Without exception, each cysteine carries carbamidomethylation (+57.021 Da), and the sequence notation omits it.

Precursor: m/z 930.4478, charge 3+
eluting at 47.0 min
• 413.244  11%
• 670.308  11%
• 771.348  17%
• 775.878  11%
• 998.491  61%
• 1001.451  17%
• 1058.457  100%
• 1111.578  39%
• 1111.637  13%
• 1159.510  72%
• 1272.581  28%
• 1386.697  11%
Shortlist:
- SFHVLDAVELFQMLTGETTSTFCR: 0.90
Modifications: only the fixed ones
Calculated mass: 2788.3200 Da
Precursor mass error: +0.5 ppm
Share of listed intensity explained: 91%
Backbone bonds with an ion: 9 of 23
Residues whose order the peaks leave open: S1-E9, F11-Q12, E17-T18, S20-R24
Fragment assignments:
y5: 670.308
y6: 771.348
y8: 1001.451
y9: 1058.457
y10: 1159.510
y11: 1272.581
b9: 998.491
b10: 1111.578
b12: 1386.697

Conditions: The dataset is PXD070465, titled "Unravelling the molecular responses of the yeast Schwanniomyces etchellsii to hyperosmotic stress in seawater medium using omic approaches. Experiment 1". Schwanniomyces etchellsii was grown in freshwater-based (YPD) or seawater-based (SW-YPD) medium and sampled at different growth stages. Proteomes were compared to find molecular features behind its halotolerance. The peptides result from digestion with trypsin. Spectra were acquired on TripleTOF 6600+.